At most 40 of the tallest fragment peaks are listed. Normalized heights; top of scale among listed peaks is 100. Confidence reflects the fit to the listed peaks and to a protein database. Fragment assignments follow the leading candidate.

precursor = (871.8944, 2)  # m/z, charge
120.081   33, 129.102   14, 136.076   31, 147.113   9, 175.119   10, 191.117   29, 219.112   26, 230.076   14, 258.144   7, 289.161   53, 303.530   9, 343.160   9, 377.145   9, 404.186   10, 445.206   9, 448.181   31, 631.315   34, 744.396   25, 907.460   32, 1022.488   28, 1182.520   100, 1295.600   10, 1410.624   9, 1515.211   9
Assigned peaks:
120.081 imm. F
136.076 imm. Y
175.119 y1+
191.117 a2+
219.112 b2+
230.076 internal ND
289.161 y2+
343.160 internal NDI
377.145 internal FND
404.186 y3+
448.181 b4+
631.315 y5+
744.396 y6+
907.460 y7+
1022.488 y8+
1182.520 y9+
1295.600 y10+
1410.624 y11+
Match: AFNDIC[Carbamidomethyl]DYLNLDNR
Confidence in the match: 0.99
Precursor error: +0.7 ppm
Matched intensity: 90%
Cleavages seen: 11 of 13
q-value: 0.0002
Stretches of unproven order: A1-F2, N10-L11

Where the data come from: The biological material was derived from Nautilia sp. PV-1. The sample: strain: PV-1; material: cells; genome: NZ_CP026530. Digestion protease: trypsin. Spectra were acquired on Q Exactive HF.